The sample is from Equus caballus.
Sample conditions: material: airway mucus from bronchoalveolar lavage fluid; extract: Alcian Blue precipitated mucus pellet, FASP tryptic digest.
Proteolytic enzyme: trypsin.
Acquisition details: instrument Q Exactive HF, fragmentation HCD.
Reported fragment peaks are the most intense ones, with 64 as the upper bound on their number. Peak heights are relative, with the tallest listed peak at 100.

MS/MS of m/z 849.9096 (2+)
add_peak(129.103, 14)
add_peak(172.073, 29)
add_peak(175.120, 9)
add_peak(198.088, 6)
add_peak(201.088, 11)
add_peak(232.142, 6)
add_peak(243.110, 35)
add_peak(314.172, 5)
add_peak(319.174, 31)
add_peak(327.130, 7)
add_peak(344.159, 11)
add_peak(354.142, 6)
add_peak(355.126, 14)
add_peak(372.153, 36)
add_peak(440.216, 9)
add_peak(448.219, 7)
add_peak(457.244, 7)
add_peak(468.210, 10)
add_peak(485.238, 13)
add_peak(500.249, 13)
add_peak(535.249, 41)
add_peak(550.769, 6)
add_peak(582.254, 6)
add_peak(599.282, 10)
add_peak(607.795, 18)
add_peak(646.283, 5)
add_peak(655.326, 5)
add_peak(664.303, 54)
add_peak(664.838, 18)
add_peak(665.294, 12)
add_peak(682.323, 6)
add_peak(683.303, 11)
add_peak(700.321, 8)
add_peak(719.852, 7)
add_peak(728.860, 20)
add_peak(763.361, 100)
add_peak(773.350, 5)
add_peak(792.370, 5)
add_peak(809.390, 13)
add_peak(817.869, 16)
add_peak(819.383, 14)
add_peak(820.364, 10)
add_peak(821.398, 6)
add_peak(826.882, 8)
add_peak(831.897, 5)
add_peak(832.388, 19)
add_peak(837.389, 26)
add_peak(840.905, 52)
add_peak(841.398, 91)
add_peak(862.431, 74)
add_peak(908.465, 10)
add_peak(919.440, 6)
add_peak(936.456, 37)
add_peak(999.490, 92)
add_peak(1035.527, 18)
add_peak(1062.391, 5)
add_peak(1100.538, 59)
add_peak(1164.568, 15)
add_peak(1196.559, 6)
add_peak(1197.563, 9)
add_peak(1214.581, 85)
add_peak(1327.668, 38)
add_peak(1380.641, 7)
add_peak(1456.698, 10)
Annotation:
172.07  b2
175.12  y1
201.09  int AE
232.14  y2
243.11  b3
314.17  int AEL
319.17  y3
344.16  a4
354.14  b4-H2O
355.13  b4-NH3
372.15  b4
448.22  y4
457.24  a5
468.21  b5-NH3
485.24  b5
500.25  y9 2+
535.25  y5
550.77  y10 2+
582.25  b6-NH3
599.28  b6
607.80  y11 2+
646.28  y6-H2O
655.33  y12-H2O 2+
682.32  b7-H2O
683.30  b7-NH3
719.85  y13-H2O 2+
728.86  y13 2+
763.36  y7
809.39  a8
819.38  b8-H2O
820.36  b8-NH3
821.40  y15 2+
837.39  b8
840.91  precursor-H2O 2+
841.40  precursor-NH3 2+
862.43  y8
908.47  a9
936.46  b9
999.49  y9
1035.53  b10
1100.54  y10
1164.57  b11
1197.56  y11-NH3
1214.58  y11
1327.67  y12
1380.64  b13
1456.70  y13
First choice: GNAELNTHVVESESGR [99%]
Modifications: none | Calculated monoisotopic mass: 1697.7969 Da | Precursor error: +4.6 ppm | Explained intensity: 85% | Cleavages seen: 15 of 15 | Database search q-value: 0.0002